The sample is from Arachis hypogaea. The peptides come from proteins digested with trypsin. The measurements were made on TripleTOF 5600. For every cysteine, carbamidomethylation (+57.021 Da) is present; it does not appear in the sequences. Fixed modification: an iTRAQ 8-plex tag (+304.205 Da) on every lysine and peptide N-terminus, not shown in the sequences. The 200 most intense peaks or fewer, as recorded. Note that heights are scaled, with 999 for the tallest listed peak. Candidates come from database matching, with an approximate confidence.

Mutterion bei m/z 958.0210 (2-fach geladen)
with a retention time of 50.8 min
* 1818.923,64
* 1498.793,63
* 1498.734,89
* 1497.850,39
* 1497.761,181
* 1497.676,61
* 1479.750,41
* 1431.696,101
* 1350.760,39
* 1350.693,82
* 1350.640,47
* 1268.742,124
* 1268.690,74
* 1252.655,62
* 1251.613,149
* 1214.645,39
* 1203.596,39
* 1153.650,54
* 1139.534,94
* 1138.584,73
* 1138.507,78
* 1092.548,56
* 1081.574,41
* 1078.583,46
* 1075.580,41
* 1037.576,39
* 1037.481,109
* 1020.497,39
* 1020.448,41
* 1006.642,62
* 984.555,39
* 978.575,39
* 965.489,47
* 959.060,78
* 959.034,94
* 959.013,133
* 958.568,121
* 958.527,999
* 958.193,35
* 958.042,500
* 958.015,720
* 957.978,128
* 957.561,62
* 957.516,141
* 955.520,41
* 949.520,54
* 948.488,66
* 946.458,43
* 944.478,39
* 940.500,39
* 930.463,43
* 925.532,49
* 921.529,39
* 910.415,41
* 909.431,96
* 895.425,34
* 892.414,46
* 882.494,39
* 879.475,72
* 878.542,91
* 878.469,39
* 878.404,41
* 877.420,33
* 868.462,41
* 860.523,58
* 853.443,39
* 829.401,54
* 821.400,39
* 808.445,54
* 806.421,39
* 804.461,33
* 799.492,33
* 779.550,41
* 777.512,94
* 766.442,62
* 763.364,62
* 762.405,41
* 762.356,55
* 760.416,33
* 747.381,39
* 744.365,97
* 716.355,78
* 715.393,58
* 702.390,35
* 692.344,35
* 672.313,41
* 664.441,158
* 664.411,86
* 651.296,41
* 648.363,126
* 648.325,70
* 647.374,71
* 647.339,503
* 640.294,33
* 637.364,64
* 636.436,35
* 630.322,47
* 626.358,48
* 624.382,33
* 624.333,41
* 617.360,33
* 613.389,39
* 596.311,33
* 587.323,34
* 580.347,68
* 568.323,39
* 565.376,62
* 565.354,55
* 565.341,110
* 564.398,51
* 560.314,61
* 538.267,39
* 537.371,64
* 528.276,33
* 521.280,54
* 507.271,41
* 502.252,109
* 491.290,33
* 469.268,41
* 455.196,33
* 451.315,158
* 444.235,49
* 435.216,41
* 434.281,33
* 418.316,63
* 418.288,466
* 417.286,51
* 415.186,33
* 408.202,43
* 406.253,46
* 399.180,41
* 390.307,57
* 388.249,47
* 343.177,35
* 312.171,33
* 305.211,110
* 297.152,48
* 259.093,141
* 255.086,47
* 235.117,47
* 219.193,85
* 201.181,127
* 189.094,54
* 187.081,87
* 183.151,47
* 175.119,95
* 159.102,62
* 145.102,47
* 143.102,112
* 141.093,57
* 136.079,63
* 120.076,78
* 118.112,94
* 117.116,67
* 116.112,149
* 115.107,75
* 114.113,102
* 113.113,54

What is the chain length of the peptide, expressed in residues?
The peptide has 14 residues.

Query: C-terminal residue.
Arginine, written R.

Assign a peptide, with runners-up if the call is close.
IFVLTQFN(+0.98)SASLNR
Posterior probability: 0.95

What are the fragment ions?
tag reporter = 113.113; tag reporter = 114.113; tag reporter = 115.107; tag reporter = 116.112; tag reporter = 117.116; tag reporter = 118.112; y1 = 175.119; cleaved tag = 305.211; a1 = 390.307; b1 = 418.288; a2 = 537.371; y5 = 560.314; b2 = 565.354; y6-NH3 = 630.322; a3 = 636.436; y6 = 647.339; b3 = 664.441; y7-H2O = 744.365; y7 = 762.356; b4 = 777.512; y8-NH3 = 892.414; y8 = 909.431; parent-NH3^2+ = 949.520; b6 = 1006.642; y9-NH3 = 1020.448; y9 = 1037.481; y11 = 1251.613; b8 = 1268.742; y12 = 1350.693; y13-H2O = 1479.750; y13 = 1497.761

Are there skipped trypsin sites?
Missed cleavages: none.

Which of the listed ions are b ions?
b1, b2, b3, b4, b6 and b8.